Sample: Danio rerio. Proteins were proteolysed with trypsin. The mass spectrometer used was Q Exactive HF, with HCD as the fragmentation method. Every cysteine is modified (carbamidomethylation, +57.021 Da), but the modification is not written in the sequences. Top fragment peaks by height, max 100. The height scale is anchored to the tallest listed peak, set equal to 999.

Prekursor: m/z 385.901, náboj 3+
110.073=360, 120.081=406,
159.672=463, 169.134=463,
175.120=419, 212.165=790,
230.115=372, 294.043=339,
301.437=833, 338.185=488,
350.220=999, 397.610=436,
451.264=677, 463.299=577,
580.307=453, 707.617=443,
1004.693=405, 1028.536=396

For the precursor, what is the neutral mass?
1154.681 Da; that is (m/z − 1.00728) times 3.

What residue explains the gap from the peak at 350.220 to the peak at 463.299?
Difference 113.079, in line with leucine or isoleucine (L/I) (residue mass 113.084).

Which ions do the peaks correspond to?
175.120 [y1]; 338.185 [y2]; 451.264 [y3]; 580.307 [y4]; 350.220 [b3]; 463.299 [b4]; 110.073 [imm. H]

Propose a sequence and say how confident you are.
VHLLLELYR
Match confidence: 99%

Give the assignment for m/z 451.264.
The signal at m/z 451.264 is annotated y3: the last 3 residues (LYR), charge 1+.

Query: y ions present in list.
y1, y2, y3 and y4.